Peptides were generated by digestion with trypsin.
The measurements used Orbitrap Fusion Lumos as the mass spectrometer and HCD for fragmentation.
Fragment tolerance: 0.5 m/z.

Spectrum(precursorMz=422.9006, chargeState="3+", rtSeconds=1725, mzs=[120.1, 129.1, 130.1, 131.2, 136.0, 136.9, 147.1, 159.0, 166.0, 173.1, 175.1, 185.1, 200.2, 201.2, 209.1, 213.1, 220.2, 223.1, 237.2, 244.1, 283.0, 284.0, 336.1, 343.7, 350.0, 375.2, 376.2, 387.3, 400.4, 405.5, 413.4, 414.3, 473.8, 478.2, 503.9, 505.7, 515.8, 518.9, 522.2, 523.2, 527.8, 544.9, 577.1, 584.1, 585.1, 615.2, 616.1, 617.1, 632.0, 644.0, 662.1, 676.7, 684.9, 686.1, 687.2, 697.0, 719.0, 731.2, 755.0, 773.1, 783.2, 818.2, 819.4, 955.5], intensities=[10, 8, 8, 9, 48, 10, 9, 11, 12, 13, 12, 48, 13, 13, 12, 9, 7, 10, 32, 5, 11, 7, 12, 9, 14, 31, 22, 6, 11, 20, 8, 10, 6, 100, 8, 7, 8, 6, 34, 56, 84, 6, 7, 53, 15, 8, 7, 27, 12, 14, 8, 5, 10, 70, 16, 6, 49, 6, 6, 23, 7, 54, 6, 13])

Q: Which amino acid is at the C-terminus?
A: Lysine, symbol K.

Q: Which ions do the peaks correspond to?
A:
m/z 478.2: y8^2+
m/z 527.8: y9^2+
m/z 818.2: y7
m/z 584.1: y10^2+
m/z 719.0: y6
m/z 185.1: a2
m/z 955.5: y8
m/z 147.1: y1
m/z 213.1: b2
m/z 662.1: y5
m/z 819.4: y7 iso1

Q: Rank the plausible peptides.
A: VIVHVGSTC[Nethylmaleimide]VK, probability 99%

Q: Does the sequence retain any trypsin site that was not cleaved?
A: Missed cleavages: none.

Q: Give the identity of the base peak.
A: The peak at m/z 478.2 is assigned to y8^2+, which represents the last 8 residues (HVGSTCVK), charge 2+.

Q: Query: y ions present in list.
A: y1, y5, y6, y7, y8, y9 and y10.